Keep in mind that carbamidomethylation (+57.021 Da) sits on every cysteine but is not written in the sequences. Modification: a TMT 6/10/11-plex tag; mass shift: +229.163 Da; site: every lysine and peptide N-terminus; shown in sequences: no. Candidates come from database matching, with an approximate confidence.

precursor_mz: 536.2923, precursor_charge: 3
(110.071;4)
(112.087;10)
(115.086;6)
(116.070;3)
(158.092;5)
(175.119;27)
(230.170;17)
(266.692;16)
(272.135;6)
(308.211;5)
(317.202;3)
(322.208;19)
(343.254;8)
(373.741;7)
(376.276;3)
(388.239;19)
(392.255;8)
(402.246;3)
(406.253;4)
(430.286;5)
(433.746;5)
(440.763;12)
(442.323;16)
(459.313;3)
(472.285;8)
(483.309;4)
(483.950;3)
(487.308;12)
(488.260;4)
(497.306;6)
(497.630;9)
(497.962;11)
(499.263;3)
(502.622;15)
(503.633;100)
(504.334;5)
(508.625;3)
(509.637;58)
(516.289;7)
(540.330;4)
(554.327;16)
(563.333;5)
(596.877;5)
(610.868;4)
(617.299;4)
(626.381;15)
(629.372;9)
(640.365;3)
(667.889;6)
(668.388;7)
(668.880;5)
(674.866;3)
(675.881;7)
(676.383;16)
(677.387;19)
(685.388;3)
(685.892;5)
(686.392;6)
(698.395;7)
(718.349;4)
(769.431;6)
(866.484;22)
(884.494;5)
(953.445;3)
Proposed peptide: SAVRPAS[+79.9663]LNLNR
ID confidence: confident, 99%
Modifications: phosphorylation on S7; Precursor mass error: -0.3 ppm; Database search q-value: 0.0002
Annotated peaks: immonium R-NH3 at 112.09 | y(1)-NH3 at 158.09 | y(1) at 175.12 | whole tag at 230.17 | y(2)-NH3 at 272.14 | b(1) at 317.20 | b(4)^2+ at 322.21 | b(2) at 388.24 | y(3) at 402.25 | b(6)^2+ at 406.25 | y(8)-H3PO4^2+ at 433.75 | b(7)-H3PO4^2+ at 440.76 | a(3) at 459.31 | b(3) at 487.31 | b(8)-H3PO4^2+ at 497.31 | y(4)-NH3 at 499.26 | p-H3PO4^3+ at 503.63 | y(4) at 516.29 | b(9)-H3PO4^2+ at 554.33 | b(10)-H3PO4^2+ at 610.87 | b(4)-NH3 at 626.38 | y(5) at 629.37 | b(11)-H3PO4^2+ at 667.89 | b(11)-H3PO4^2+ M+1 at 668.39 | y(6)-H3PO4 at 698.40 | y(7)-H3PO4 at 769.43 | y(8)-H3PO4 at 866.48

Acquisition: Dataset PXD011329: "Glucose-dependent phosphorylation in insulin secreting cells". Sample source (organism): Rattus norvegicus. Recorded for this sample: strain: INS-1E; material: cell lysate; medium: Krebs-Ringer bicarbonate HEPES buffer; extract: TiO2 phosphopeptide-enriched; multiplexed conditions: high glucose 16.7 mM and low glucose 2.5 mM at 5, 30 and 60 min. Digest: trypsin. Acquisition instrument: LTQ Orbitrap Elite.